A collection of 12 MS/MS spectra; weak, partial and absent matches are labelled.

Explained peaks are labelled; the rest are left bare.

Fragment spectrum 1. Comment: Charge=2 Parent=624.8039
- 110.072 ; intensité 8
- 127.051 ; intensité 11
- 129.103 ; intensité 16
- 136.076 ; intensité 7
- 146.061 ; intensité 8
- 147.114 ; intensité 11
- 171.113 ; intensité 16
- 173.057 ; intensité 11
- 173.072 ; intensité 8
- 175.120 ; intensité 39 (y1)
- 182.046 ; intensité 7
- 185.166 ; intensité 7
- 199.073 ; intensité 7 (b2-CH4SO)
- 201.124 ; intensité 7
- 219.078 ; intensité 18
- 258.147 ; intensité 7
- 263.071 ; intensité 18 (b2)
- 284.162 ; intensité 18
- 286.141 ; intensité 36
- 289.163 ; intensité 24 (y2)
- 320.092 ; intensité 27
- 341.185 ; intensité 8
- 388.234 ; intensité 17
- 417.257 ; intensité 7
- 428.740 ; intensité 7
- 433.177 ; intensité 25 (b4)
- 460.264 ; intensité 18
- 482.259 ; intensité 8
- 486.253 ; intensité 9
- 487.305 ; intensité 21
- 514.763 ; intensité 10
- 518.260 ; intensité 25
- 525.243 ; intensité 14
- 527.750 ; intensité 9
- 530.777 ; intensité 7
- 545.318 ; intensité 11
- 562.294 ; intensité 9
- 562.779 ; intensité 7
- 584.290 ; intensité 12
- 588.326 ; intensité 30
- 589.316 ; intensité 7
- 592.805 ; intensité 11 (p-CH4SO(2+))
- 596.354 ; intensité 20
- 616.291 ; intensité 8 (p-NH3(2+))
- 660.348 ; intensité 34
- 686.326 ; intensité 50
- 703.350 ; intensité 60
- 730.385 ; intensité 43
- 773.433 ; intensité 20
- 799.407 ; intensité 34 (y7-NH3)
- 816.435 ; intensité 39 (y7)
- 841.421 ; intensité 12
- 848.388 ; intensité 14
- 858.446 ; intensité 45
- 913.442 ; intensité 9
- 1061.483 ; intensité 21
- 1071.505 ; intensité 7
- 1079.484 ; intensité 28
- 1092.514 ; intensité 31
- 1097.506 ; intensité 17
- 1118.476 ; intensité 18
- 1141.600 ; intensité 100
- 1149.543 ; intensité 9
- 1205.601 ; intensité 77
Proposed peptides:
* M[+15.9949]DIGAQTINNR | long shot, 35%

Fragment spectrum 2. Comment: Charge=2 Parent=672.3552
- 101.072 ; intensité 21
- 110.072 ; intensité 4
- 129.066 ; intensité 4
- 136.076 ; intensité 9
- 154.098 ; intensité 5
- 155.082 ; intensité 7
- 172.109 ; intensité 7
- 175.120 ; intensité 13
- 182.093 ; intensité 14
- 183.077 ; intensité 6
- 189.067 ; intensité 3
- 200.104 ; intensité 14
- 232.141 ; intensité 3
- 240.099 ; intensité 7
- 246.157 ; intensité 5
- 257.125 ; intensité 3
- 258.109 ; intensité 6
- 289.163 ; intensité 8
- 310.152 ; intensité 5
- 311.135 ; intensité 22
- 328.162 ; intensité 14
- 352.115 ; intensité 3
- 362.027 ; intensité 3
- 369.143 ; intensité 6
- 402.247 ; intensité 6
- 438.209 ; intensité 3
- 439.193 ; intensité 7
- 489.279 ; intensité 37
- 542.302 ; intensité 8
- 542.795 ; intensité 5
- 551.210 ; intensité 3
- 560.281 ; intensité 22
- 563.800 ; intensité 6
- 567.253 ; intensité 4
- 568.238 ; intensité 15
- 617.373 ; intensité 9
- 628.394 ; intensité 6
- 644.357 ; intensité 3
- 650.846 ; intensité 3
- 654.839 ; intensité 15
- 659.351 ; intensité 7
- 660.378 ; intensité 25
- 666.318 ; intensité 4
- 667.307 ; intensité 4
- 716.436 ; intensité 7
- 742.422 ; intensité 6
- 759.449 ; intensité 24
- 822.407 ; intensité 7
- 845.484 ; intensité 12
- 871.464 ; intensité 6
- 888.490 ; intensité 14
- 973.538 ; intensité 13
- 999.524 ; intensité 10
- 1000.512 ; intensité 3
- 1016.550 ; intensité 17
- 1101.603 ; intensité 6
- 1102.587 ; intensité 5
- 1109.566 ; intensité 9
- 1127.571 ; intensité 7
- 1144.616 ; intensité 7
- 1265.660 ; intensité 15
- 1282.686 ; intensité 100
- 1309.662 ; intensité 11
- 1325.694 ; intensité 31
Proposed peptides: unassigned

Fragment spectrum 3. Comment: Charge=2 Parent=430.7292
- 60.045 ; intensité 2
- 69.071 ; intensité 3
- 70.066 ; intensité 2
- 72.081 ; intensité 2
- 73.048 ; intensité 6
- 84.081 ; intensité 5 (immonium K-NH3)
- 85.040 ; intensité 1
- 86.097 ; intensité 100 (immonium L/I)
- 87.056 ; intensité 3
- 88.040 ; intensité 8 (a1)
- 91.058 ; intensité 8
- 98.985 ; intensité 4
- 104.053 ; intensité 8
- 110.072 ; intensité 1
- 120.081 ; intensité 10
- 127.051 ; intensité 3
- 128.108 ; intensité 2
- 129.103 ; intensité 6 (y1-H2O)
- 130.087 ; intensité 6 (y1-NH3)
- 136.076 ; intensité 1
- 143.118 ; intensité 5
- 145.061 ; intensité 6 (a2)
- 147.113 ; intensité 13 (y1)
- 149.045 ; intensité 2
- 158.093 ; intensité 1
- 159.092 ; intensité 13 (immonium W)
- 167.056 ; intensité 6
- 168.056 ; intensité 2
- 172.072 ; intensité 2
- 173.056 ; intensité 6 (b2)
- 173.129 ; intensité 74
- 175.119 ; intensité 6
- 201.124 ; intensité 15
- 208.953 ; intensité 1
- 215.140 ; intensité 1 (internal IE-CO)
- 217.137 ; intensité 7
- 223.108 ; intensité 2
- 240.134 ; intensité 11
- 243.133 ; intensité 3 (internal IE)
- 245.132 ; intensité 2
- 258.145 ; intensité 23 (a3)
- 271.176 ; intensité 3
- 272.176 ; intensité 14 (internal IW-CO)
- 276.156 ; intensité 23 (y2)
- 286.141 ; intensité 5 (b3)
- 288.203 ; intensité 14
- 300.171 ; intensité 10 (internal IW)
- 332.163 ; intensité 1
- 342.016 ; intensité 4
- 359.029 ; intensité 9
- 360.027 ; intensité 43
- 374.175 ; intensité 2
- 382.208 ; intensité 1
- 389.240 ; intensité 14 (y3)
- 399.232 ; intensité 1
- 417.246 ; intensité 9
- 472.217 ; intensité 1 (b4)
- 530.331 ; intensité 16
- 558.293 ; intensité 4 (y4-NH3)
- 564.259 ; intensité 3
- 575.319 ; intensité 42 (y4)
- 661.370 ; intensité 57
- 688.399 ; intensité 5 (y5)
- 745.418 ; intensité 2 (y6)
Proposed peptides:
* DGIWIEK | very likely, 95%
Elemental formula: C40H61N9O12
Monoisotopic mass: 859.4440 Da

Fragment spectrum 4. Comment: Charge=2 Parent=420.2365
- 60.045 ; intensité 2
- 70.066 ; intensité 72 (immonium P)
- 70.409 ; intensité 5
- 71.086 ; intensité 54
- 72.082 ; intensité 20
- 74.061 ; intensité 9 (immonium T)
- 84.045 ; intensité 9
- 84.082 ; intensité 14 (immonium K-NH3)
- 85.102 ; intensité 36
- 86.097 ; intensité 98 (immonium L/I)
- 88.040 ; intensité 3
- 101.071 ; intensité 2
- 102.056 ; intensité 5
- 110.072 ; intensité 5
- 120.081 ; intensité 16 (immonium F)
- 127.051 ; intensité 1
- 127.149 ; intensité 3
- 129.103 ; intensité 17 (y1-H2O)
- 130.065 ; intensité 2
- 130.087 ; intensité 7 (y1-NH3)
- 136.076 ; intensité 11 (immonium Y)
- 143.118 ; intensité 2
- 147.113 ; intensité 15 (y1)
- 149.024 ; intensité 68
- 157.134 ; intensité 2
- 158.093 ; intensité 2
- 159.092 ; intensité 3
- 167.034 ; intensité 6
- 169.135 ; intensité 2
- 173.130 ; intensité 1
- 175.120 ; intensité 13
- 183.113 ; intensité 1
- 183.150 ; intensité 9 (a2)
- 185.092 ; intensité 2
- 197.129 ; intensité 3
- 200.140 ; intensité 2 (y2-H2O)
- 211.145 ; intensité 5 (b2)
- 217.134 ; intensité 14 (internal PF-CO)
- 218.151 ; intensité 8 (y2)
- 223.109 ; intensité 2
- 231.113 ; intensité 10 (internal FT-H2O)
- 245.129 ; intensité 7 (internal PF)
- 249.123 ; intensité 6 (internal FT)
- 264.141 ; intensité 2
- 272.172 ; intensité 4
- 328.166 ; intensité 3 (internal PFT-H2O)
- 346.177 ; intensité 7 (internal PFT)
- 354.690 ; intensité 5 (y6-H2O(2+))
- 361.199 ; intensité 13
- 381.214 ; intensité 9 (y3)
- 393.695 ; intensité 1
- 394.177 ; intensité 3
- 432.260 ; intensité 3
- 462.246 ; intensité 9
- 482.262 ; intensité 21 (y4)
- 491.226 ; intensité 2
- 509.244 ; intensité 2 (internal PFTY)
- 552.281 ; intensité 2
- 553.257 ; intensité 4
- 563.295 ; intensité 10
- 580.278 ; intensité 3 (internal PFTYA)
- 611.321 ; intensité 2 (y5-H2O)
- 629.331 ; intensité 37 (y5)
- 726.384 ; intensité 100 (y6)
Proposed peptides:
* LPFTYAK | very likely, 95%
Elemental formula: C42H62N8O10
Monoisotopic mass: 838.4589 Da

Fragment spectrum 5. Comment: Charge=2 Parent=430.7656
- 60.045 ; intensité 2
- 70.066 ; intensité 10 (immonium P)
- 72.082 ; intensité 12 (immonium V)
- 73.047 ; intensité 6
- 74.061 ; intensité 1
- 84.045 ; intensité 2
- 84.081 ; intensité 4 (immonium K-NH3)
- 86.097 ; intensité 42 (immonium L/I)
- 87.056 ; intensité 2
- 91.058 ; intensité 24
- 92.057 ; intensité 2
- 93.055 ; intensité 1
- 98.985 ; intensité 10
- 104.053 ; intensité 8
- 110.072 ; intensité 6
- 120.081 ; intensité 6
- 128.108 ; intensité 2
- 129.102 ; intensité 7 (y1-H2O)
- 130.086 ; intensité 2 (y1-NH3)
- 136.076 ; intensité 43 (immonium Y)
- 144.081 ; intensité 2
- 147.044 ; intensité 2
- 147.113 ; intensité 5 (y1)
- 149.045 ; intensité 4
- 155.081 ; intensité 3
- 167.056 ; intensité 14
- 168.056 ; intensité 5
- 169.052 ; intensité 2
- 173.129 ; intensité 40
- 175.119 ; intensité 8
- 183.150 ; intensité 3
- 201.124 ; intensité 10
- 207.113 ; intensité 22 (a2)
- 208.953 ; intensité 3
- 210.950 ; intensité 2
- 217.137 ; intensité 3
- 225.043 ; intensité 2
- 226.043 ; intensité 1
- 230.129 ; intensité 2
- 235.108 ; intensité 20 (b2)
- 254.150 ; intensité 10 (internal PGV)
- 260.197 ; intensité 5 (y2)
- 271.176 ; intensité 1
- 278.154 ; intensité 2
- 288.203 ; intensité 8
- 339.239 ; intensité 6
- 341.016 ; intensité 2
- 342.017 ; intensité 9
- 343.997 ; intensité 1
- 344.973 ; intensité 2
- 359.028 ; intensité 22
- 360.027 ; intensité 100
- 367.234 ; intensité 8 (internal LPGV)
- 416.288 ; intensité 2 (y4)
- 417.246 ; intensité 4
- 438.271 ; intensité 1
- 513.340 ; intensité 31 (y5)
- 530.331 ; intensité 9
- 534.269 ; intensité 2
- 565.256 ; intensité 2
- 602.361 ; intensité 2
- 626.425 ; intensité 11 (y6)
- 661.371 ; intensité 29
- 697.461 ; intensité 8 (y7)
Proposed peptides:
* YALPGVIK | very likely, 90%
Elemental formula: C42H69N9O10
Monoisotopic mass: 859.5167 Da

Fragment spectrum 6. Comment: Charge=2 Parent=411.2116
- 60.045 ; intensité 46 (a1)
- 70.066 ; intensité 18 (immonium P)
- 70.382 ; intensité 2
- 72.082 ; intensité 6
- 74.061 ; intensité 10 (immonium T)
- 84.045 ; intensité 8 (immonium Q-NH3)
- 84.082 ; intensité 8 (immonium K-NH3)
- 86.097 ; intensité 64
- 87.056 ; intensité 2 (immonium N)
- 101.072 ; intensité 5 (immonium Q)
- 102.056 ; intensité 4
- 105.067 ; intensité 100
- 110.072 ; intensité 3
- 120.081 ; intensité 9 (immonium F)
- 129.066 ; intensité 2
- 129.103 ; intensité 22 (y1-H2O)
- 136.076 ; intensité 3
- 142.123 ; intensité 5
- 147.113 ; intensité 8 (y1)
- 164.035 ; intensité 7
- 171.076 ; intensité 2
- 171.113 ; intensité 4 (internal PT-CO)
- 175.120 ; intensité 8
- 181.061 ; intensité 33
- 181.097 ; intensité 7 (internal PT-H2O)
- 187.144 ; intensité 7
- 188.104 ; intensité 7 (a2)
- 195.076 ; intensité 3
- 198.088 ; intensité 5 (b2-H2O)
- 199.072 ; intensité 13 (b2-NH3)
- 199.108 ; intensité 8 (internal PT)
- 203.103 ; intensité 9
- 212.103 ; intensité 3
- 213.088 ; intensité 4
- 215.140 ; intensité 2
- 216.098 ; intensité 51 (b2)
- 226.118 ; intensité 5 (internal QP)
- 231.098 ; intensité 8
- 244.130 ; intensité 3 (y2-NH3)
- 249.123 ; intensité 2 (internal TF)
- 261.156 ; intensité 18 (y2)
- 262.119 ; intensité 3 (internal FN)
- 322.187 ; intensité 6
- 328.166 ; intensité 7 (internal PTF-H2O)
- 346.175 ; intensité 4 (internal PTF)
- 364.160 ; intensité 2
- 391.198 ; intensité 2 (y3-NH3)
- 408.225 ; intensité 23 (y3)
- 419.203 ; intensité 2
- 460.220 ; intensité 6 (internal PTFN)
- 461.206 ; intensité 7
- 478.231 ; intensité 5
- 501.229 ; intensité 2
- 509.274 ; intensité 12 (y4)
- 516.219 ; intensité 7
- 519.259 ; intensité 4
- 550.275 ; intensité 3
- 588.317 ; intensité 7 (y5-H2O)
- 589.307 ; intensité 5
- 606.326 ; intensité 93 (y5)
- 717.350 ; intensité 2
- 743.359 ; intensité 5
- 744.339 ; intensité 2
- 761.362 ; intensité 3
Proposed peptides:
* SQPTFNK | very likely, 95%
Elemental formula: C36H56N10O12
Monoisotopic mass: 820.4079 Da

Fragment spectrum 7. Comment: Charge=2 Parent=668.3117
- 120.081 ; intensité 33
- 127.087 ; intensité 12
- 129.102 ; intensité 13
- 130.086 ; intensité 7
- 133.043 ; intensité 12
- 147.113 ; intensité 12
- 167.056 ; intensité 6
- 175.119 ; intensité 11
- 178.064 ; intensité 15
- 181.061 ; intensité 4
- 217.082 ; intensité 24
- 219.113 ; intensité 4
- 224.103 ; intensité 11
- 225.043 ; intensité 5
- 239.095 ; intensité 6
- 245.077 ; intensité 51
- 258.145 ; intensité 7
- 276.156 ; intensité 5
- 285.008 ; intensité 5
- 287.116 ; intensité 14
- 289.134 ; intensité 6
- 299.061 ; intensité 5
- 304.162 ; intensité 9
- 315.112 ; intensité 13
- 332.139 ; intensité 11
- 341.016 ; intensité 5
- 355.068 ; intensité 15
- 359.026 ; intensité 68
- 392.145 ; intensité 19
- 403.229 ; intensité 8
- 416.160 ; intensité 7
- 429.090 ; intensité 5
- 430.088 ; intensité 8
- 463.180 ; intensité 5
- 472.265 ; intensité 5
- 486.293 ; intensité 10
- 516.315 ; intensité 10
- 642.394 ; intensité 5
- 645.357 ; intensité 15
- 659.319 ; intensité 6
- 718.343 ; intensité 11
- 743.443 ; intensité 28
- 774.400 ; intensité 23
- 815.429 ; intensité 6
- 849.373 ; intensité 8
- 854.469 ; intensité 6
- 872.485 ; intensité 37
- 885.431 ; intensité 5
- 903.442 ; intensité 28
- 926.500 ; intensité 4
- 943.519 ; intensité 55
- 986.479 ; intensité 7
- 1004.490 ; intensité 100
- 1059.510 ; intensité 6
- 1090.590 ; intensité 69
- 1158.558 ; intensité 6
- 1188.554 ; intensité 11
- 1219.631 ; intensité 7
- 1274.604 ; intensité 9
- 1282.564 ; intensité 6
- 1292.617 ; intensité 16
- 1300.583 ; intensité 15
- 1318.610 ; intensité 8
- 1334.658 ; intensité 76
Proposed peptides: no reliable match

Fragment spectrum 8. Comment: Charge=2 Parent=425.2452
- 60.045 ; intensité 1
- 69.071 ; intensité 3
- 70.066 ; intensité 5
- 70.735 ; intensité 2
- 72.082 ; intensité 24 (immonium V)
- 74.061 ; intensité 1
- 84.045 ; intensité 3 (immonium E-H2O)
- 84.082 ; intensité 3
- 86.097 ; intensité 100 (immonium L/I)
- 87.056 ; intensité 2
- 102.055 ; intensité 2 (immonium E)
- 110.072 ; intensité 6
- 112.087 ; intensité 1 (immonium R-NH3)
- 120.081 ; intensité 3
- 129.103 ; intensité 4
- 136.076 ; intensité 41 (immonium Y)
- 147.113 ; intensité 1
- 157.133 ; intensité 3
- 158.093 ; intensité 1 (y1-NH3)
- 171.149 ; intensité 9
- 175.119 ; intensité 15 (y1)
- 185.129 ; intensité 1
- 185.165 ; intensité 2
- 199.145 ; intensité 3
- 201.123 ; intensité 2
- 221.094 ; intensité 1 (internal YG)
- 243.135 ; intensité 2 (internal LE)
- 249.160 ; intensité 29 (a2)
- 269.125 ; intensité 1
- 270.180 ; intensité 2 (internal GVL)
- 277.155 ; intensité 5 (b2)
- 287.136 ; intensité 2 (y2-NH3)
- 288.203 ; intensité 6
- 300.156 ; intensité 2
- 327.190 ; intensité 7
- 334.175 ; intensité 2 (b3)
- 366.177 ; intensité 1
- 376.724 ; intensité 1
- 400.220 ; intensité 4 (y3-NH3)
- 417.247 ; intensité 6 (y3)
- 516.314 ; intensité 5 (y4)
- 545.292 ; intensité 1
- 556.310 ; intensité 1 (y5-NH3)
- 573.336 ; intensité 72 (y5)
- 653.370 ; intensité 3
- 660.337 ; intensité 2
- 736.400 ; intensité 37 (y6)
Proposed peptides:
* IYGVLER | very likely, 85%
Elemental formula: C39H64N10O11
Monoisotopic mass: 848.4756 Da

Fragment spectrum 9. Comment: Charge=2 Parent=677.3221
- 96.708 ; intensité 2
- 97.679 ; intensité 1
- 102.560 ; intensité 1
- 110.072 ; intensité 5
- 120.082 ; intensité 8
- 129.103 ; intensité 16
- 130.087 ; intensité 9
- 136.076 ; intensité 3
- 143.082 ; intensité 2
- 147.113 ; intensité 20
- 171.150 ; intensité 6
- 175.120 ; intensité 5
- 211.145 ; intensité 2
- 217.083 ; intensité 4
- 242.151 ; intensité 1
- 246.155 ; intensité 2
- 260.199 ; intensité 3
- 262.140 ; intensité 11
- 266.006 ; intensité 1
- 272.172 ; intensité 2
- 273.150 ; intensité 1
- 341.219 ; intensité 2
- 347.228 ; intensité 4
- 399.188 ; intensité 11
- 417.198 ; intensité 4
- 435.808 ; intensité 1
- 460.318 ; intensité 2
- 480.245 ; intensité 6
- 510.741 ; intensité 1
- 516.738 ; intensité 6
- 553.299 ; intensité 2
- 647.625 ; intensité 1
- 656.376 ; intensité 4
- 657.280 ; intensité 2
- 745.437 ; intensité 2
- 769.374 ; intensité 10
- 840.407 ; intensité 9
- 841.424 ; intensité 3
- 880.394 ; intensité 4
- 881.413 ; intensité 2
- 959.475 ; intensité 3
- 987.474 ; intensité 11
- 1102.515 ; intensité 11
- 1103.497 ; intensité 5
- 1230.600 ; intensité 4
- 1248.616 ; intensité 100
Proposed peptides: no reliable match

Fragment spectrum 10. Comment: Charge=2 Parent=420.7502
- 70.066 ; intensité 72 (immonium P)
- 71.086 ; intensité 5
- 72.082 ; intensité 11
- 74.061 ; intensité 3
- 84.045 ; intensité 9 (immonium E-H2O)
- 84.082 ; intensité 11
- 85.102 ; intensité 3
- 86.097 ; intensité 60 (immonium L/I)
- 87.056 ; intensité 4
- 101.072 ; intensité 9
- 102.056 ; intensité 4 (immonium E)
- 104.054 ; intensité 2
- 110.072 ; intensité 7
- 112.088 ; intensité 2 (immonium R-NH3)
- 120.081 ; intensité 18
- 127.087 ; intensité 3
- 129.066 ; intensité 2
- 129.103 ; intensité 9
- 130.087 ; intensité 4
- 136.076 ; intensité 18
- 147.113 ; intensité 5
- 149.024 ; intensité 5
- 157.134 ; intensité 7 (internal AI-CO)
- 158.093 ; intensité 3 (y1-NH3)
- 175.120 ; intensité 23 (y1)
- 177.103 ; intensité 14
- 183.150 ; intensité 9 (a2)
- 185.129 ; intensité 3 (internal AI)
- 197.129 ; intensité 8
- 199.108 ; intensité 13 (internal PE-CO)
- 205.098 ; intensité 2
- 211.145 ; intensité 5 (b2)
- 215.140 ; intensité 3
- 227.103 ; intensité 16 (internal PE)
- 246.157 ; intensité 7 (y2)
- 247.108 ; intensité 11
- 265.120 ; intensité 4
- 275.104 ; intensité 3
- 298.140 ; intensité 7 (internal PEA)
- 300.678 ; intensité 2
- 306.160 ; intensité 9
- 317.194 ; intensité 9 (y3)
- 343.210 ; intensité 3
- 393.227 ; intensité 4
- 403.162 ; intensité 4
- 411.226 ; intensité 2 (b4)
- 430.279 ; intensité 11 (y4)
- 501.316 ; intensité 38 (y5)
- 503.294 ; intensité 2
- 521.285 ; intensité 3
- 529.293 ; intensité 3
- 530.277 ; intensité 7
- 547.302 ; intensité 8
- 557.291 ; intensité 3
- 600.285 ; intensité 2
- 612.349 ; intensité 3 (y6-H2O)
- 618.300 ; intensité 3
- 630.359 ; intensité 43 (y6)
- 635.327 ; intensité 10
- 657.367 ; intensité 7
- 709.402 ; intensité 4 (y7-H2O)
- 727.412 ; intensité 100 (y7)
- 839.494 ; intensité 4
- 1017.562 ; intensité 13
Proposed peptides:
* LPEAIAAR | near certain, 99%
Elemental formula: C37H65N11O11
Monoisotopic mass: 839.4865 Da

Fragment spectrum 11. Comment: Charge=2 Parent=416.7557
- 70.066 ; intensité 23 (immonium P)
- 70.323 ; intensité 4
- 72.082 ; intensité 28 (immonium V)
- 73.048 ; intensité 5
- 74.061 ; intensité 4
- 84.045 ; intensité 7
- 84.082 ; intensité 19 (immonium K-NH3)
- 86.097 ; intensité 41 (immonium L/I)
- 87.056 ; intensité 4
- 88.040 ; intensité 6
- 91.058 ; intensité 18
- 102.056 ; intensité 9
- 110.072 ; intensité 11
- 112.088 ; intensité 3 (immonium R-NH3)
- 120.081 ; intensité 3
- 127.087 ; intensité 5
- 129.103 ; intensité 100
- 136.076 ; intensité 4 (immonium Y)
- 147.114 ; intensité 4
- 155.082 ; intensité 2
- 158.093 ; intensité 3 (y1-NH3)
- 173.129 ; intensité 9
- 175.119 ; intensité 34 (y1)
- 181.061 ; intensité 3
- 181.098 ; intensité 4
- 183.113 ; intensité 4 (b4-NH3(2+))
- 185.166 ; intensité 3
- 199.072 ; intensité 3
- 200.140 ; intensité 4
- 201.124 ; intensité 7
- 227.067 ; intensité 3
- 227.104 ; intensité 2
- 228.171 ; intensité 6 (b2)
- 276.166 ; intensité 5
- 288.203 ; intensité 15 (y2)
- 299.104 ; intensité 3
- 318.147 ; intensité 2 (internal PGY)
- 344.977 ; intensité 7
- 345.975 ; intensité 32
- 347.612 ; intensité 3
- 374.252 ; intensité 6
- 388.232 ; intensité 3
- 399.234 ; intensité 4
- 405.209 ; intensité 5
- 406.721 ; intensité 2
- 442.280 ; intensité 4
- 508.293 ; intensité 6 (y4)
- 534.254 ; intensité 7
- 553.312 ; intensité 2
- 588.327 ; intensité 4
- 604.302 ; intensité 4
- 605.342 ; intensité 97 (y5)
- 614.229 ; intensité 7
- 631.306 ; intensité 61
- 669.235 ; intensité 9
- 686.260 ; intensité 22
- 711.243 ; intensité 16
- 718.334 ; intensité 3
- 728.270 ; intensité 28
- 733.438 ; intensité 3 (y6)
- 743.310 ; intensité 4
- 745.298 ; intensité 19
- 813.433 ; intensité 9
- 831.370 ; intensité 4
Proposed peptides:
* VKPGYIR | likely, 70%

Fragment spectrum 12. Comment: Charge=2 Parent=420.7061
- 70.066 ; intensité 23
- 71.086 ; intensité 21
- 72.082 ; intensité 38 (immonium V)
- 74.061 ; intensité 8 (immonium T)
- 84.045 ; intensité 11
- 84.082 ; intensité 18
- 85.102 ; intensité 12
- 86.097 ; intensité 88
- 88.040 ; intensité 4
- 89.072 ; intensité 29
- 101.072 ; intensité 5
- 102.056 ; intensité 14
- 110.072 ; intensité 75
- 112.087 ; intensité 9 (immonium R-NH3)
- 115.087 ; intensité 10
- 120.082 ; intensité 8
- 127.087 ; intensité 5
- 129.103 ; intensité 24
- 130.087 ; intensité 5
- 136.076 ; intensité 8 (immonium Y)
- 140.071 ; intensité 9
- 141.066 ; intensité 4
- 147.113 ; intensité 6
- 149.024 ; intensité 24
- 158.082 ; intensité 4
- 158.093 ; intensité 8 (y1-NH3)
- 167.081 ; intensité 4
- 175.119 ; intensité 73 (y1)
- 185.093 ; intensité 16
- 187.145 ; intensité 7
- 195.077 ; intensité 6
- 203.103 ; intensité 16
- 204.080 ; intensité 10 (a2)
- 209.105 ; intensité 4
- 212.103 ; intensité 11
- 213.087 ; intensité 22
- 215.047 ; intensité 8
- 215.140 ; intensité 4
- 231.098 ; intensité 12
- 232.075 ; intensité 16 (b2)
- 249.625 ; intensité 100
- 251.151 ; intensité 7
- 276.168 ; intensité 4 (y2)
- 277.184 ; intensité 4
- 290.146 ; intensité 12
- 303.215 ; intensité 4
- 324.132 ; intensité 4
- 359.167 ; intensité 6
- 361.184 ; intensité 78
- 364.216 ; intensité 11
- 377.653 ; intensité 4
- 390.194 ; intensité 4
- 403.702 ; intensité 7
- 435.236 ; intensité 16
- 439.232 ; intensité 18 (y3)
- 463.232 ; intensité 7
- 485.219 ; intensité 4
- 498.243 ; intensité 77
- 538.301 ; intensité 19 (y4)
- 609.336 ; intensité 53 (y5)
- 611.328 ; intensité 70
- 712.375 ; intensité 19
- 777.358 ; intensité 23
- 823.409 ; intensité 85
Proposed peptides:
* AC[+57.0215]AVYTR | very likely, 90%
Elemental formula: C35H57N11O11S
Monoisotopic mass: 839.3960 Da

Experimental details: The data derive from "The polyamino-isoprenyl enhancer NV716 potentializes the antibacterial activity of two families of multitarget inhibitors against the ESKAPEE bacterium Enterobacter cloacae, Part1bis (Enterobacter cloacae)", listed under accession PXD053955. organism=Enterobacter cloacae. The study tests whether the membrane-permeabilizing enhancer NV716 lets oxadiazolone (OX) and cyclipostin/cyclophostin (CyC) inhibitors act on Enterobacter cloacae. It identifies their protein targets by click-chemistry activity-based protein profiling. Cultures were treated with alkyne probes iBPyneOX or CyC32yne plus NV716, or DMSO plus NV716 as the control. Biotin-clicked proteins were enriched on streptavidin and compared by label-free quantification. Peptides were produced with trypsin as the protease. For these measurements the instrument was Q Exactive Plus. These are deconvoluted peaks, so an ion of higher charge, the precursor included, can appear at its 1+ m/z.